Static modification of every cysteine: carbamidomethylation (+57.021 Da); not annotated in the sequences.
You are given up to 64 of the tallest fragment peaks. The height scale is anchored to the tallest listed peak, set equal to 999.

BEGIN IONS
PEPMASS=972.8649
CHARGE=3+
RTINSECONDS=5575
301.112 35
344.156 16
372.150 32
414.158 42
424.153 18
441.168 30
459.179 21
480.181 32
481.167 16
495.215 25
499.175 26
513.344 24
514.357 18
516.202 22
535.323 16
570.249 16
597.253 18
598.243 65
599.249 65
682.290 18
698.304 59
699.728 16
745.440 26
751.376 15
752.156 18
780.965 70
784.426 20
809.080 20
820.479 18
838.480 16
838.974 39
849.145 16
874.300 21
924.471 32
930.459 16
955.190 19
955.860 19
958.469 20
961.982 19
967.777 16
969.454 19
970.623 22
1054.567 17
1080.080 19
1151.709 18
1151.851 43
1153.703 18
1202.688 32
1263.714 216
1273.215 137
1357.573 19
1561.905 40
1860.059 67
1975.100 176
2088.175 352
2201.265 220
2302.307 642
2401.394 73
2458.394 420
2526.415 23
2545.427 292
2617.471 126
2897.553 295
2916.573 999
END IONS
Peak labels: 513.344 is y4 | 1263.714 is y11 | 745.440 is y13++ +IL | 780.965 is y14++ +A | 838.480 is y15++ +D | 1860.059 is y17 +AL | 1975.100 is y18 +D | 2088.175 is y19 +L | 2201.265 is y20 +L | 2302.307 is y21 +T | 2401.394 is y22 +V | 2458.394 is y23 +G | 2545.427 is y24 +S | 1273.215 is y24++ | 301.112 is b3 +EGN | 372.150 is b4 +A | 459.179 is b5 +S | 516.202 is b6 +G | 441.168 is b5-H2O | 499.175 is b6-NH3 | 597.253 is b7-H2O | 598.243 is b7-NH3 | 698.304 is b8-H2O | 924.471 is b10-H2O | 344.156 is a4 | 2916.573 is p
Ranked matches:
#1 EGNASGVTLLDALDAILPPSRPTDKPLR - 99%
Modifications: none
Chemical formula: C127H214N36O42
Theoretical neutral mass: 2915.5716 Da
Error: +0.4 ppm
Explained intensity: 77%
Cleavages seen: 14 of 27
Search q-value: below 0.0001
Observed mass: 2915.573 Da

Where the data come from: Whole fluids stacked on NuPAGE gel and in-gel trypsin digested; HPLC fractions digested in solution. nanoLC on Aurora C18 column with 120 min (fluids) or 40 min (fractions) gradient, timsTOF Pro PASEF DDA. Proteins were cut into peptides with trypsin. Measurements were performed with timsTOF Pro as the instrument.